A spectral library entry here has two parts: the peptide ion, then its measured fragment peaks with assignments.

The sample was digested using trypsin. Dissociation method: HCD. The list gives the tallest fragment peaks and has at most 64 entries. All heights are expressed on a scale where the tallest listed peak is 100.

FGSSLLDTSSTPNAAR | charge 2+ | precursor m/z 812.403
-----
120.0811 / 30 imm. F
129.1024 / 5
147.1129 / 5
173.1286 / 4 internal-SL-CO
175.1192 / 11 y1+
201.1236 / 9 internal-SL
205.0977 / 18 b2+
212.1039 / 4 internal-PN
214.0826 / 6
233.1651 / 6
244.1653 / 6
261.1603 / 6
270.1451 / 6
272.1608 / 8
273.1596 / 5
274.1188 / 8 b3-H2O+
292.1299 / 9 b3+
299.1727 / 5
310.1768 / 4
313.1544 / 4
316.1320 / 4
316.1663 / 6
317.1898 / 5 y3+
318.1822 / 4
327.1673 / 10
343.1400 / 9
345.1776 / 6 internal-GSSL
360.1923 / 4
361.1508 / 18 b4-H2O+
379.1619 / 5 b4+
387.2024 / 7
411.2248 / 8
429.2152 / 10
446.2392 / 11
447.2228 / 11
456.2225 / 8
464.2519 / 20 a5+
474.2350 / 13 b5-H2O+
492.2455 / 9 b5+
497.2841 / 5
511.2646 / 11 y5-NH3+
528.2898 / 39 y5+
577.3370 / 7
587.3182 / 5 b6-H2O+
606.2703 / 4
629.3392 / 12 y6+
716.3703 / 26 y7+
803.4000 / 46 y8+
806.3857 / 4
830.3717 / 5
860.4215 / 5
904.4495 / 61 y9+
975.4523 / 4
1001.4753 / 7 y10-H2O+
1019.4755 / 100 y10+
1058.4802 / 4
1060.4915 / 4
1094.6188 / 7
1114.5468 / 7 y11-H2O+
1132.5604 / 76 y11+
1177.5265 / 4
1223.5590 / 6
1245.6526 / 13 y12+
1332.6727 / 6 y13+
-----
Confidence: 0.99